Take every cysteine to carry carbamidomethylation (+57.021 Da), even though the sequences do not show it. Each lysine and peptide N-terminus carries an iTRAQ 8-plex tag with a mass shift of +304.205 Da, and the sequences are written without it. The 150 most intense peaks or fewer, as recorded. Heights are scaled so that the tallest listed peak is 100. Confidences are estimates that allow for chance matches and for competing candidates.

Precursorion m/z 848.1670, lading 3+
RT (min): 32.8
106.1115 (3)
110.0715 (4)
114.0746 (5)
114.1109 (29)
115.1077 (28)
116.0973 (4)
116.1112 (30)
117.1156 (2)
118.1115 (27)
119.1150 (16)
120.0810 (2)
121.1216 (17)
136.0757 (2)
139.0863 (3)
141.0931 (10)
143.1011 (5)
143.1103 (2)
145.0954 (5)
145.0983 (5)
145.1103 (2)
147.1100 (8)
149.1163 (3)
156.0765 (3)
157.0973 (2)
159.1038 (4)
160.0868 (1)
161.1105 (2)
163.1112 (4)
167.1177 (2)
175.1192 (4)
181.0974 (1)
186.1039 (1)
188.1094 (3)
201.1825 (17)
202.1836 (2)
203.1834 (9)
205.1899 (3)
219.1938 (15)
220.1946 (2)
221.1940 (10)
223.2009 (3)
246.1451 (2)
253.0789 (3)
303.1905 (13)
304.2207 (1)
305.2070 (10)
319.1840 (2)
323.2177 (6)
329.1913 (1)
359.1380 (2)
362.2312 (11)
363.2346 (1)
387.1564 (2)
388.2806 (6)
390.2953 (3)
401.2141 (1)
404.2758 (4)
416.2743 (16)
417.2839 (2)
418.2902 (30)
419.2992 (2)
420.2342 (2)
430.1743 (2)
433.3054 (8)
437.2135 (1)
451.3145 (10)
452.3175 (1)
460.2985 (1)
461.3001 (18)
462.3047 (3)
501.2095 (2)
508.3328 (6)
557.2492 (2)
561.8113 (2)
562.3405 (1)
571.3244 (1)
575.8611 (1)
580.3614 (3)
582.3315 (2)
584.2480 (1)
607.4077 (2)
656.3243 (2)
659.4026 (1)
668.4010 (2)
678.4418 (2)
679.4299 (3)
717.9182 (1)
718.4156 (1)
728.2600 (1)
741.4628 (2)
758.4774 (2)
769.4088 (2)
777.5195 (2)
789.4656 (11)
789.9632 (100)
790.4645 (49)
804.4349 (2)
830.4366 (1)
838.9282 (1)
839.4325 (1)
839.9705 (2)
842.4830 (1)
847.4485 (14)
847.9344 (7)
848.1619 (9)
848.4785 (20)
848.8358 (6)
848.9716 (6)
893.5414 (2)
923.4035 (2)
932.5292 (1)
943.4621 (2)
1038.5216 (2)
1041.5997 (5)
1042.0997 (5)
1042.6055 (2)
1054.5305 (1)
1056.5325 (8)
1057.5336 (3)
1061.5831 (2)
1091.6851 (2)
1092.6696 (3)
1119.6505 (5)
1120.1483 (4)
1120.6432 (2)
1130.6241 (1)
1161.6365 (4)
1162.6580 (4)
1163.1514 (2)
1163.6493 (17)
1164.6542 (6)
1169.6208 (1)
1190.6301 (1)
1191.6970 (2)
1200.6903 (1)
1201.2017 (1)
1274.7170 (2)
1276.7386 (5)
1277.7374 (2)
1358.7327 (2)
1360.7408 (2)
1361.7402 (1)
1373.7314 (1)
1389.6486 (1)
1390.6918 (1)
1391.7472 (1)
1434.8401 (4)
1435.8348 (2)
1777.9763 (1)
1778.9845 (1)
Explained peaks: 451.3145 (y1 +K) | 580.3614 (y2 +E) | 679.4299 (y3 +V) | 741.4628 (y7^2) | 842.4830 (y9^2 +SD) | 1041.5997 (y13^2) | 362.2312 (b1 +G) | 461.3001 (b2 +V) | 659.4026 (b4 +PT) | 758.4774 (b5 +V) | 1061.5831 (b8 +TSD) | 1190.6301 (b9 +E) | 932.5292 (b12^2 +QIK) | 562.3405 (y2-H2O) | 789.9632 (y8-H2O^2) | 433.3054 (a2) | 848.1619 (precursor^3) | 114.1109 (reporter ion) | 115.1077 (reporter ion) | 116.1112 (reporter ion) | 117.1156 (reporter ion) | 118.1115 (reporter ion) | 119.1150 (reporter ion) | 121.1216 (reporter ion) | 363.2346 (b1 isotope) | 452.3175 (y1 isotope) | 462.3047 (b2 isotope) | 790.4645 (y8-H2O^2 isotope) | 1042.0997 (y13^2 isotope) | 1042.6055 (y13^2 2nd isotope)
Plausible peptides:
1) GVPTVTSDEQIKVEK (prob. 99%)
PTMs: only the fixed ones
Molecular formula: C91[13C]21H192N27[15N]3O35
Monoisotopic mass: 2541.4782 Da
Protein: Protein farnesyltransferase subunit beta (C7M84_018398, A0A3R7PYQ7)
Location: 22-36
Neutral mass: 2541.479 Da

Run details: In terms of species, the sample is from Penaeus vannamei. The sample: material: hepatopancreas; treatment: white spot syndrome virus infection; time: 12 h post infection. The protein sample was treated with trypsin for digestion. The spectra were recorded on Q Exactive HF.